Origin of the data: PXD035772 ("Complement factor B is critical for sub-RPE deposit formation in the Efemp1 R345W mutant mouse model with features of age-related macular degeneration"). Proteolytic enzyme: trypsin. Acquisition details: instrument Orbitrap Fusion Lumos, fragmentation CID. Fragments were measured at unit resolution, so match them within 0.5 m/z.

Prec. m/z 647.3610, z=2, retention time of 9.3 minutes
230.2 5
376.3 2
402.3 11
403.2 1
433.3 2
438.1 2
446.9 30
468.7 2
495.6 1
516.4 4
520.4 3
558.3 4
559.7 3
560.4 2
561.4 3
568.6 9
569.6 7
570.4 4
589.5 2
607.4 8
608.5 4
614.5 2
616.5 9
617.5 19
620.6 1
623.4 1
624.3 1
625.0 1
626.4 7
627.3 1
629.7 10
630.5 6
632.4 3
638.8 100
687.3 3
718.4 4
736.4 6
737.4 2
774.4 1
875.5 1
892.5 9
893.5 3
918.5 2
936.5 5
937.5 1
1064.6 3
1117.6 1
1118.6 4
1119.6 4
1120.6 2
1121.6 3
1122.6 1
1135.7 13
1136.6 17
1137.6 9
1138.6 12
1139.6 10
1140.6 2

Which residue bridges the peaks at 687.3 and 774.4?
Gap: 87.1 | Match: serine (S) | Residue mass: 87.0

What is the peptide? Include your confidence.
(+229.16)-GDRESSGK(+229.16) [99%]

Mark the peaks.
376.3 y1
402.3 b2
403.2 b2 M+1
433.3 y2
446.9 y6²⁺
520.4 y3
558.3 b3
607.4 y4
638.8 p-H2O²⁺
687.3 b4
718.4 y5-H2O
736.4 y5
737.4 y5 M+1
774.4 b5
892.5 y6
893.5 y6 M+1
918.5 b7

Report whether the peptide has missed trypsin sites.
Missed sites: 1, after R3.